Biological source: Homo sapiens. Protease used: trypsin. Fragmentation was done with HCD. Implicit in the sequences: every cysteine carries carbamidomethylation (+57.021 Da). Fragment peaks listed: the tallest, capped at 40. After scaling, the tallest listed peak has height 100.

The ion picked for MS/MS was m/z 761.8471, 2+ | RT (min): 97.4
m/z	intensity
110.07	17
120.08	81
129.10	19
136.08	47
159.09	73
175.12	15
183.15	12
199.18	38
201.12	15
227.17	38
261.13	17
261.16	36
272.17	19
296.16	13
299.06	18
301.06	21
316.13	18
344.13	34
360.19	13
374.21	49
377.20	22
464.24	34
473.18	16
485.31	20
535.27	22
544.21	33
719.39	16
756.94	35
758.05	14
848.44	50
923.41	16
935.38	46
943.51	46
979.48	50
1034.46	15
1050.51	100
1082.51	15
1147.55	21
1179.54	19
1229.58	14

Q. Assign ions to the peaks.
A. 377.20 y3 +TEK; 464.24 y4 +S; 535.27 y5 +A; 719.39 y7 +AL; 360.19 y7^2; 848.44 y8 +E; 979.48 y9 +M; 1050.51 y10 +A; 1179.54 y11 +E; 344.13 b2 +(carb)-NW; 473.18 b3 +E; 544.21 b4 +A; 129.10 y1-H2O; 159.09 imm. W

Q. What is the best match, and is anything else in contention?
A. (carb)-NWEAMEALASTEK 0.99